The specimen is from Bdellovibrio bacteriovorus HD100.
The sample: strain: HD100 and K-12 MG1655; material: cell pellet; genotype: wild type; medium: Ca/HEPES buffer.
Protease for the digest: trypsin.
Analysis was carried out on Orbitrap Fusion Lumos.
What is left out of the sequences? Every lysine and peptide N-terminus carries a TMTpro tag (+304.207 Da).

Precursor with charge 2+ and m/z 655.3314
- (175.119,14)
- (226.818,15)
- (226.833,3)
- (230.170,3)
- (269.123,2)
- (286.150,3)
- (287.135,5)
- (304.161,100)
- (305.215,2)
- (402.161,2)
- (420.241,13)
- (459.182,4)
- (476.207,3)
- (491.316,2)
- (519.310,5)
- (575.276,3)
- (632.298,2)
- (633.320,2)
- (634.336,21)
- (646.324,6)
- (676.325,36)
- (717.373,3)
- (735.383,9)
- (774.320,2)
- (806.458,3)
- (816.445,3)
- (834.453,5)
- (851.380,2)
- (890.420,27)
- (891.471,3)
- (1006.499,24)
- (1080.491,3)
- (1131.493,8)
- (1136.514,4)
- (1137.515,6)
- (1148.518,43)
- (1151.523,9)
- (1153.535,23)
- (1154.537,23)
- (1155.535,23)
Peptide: DVDTVGDER (99%)
Modifications: only the fixed ones | Molecular formula: C47[13C]7H89N13[15N]2O22 | Mass error: +0.0 ppm | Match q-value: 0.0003 | From protein: Uncharacterized protein (Bd0334, Q6MQW8) | Residues whose order the peaks leave open: none
Peak identities: 175.119: y1, 286.150: y2-H2O, 287.135: y2-NH3, 304.161: y2, 305.215: intact tag, 402.161: y3-NH3, 420.241: b1, 459.182: y4-NH3, 476.207: y4, 491.316: a2, 519.310: b2, 575.276: y5, 634.336: b3, 646.324: precursor-H2O++, 676.325: y6, 717.373: b4-H2O, 735.383: b4, 774.320: y7-NH3, 806.458: a5, 816.445: b5-H2O, 834.453: b5, 890.420: y8, 891.471: b6, 1006.499: b7